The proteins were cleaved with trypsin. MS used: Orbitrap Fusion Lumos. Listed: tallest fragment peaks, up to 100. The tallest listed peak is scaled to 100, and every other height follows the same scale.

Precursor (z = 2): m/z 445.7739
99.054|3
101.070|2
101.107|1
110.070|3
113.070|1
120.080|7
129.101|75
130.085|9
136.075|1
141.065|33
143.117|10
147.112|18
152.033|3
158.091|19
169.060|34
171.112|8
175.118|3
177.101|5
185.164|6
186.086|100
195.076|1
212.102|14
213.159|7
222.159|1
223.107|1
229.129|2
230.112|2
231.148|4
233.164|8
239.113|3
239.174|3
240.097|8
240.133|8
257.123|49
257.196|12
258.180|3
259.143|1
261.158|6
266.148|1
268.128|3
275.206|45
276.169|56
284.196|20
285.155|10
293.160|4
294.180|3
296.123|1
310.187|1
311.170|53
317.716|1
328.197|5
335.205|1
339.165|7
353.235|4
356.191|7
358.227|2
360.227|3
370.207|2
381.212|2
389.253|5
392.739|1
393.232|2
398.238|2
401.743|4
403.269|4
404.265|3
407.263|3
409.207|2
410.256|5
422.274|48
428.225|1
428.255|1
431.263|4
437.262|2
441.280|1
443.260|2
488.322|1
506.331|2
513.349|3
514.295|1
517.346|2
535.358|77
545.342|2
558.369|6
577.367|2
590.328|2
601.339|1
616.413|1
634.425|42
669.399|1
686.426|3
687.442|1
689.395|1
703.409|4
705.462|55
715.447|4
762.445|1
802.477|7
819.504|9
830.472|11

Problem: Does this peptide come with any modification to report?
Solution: No modifications to list.

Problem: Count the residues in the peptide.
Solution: 8 residues.

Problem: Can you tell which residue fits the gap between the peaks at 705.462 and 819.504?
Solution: The residue mass of asparagine (N) is 114.043, which matches the gap of 114.042.

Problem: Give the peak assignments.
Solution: 147.112 (y1) | 275.206 (y2) | 422.274 (y3) | 535.358 (y4) | 634.425 (y5) | 317.716 (y5^2) | 705.462 (y6) | 353.235 (y6^2) | 819.504 (y7) | 410.256 (y7^2) | 186.086 (b2) | 257.123 (b3) | 356.191 (b4) | 129.101 (y1-H2O) | 130.085 (y1-NH3) | 257.196 (y2-H2O) | 258.180 (y2-NH3) | 404.265 (y3-H2O) | 517.346 (y4-H2O) | 802.477 (y7-NH3) | 401.743 (y7-NH3^2) | 169.060 (b2-NH3) | 239.113 (b3-H2O) | 240.097 (b3-NH3) | 339.165 (b4-NH3) | 158.091 (a2) | 229.129 (a3) | 328.197 (a4) | 437.262 (precursor-NH3^2) | 143.117 (internal AV-CO) | 171.112 (internal AV) | 185.164 (internal VI-CO) | 213.159 (internal VI) | 233.164 (internal IF-CO) | 261.158 (internal IF) | 276.169 (internal FK) | 284.196 (internal AVI) | 285.155 (internal NAV) | 360.227 (internal VIF) | 389.253 (internal IFK) | 398.238 (internal NAVI) | 431.263 (internal AVIF) | 488.322 (internal VIFK) | 101.107 (immonium K) | 120.080 (immonium F)

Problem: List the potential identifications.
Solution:
1. ANAVIFKK [very strong]